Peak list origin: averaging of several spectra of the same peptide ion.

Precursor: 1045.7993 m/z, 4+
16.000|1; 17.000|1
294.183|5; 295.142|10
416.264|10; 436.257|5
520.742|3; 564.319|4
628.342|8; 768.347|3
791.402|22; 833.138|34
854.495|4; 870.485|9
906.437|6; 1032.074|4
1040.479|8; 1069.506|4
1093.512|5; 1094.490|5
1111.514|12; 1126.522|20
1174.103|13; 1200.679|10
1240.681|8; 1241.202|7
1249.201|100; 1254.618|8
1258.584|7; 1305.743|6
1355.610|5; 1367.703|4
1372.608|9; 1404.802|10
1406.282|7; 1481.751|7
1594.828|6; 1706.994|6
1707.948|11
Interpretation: IFSGSYAENAAFNPTLPPLQGALILLNLKGYDYPDIQR - 0.90
Modifications: none | Organism: Escherichia coli
Peak labels: 416.264 y3, 436.257 internal PPLQ, 564.319 internal PPLQGA, 628.342 y5, 791.402 y6, 833.138 y22+++, 906.437 y7, 1040.479 b10, 1069.506 y8, 1093.512 b11-H2O, 1094.490 b11-NH3, 1111.514 b11, 1126.522 y9, 1200.679 y21++, 1240.681 y22-NH3++, 1241.202 y22-NH3++ M+1, 1249.201 y22++, 1254.618 y10, 1258.584 b12, 1305.743 y23++, 1355.610 b13-NH3, 1367.703 y11, 1372.608 b13, 1404.802 y25++, 1481.751 y12, 1594.828 y13

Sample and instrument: Sample source (organism): Escherichia coli. Peptide fragmentation: HCD.